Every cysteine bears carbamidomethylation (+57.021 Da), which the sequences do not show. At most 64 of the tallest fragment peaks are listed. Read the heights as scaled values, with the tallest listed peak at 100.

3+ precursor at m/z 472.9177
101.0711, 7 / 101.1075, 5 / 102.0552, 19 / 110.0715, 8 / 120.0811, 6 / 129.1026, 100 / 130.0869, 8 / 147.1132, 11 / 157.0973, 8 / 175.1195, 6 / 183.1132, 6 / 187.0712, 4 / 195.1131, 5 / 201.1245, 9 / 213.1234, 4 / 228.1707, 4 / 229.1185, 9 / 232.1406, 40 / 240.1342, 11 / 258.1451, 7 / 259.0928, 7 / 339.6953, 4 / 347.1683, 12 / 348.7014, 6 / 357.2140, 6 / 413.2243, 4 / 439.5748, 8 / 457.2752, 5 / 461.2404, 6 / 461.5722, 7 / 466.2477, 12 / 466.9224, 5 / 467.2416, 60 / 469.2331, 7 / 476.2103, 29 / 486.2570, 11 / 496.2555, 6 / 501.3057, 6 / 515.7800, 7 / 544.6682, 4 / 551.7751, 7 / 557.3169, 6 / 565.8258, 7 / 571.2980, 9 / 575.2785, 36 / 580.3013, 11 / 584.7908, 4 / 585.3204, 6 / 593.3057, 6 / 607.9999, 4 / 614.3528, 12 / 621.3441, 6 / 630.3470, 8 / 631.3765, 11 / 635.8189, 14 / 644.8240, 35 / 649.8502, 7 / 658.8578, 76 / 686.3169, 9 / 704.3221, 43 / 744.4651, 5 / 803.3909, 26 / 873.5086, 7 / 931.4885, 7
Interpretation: KEEVKVEVEDGR (prob. 99%)
Molecular formula: C59H101N17O23
Calculated monoisotopic mass: 1415.7256 Da
Precursor mass error: +4.0 ppm
Intensity explained: 57%
Cleavages seen: 11 of 11
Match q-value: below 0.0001
Annotated peaks:
175.12  y1
232.14  y2
347.17  y3
476.21  y4
575.28  y5
704.32  y6
803.39  y7
931.49  y8
466.25  y8^2
515.78  y9^2
580.30  y10^2
644.82  y11^2
258.15  b2
486.26  b4
614.35  b5
357.21  b6^2
593.31  b10^2
686.32  y6-H2O
571.30  y10-H2O^2
635.82  y11-H2O^2
240.13  b2-H2O
469.23  b4-NH3
348.70  b6-NH3^2
413.22  b7-NH3^2
584.79  b10-NH3^2
101.11  a1
467.24  precursor-NH3^3
201.12  internal EV-CO
228.17  internal VK
229.12  internal EV
259.09  internal EE
102.06  immonium E

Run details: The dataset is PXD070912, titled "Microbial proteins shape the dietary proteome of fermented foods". enzyme=trypsin. MS2 spectra: HCD, acquired on Orbitrap Exploris 480.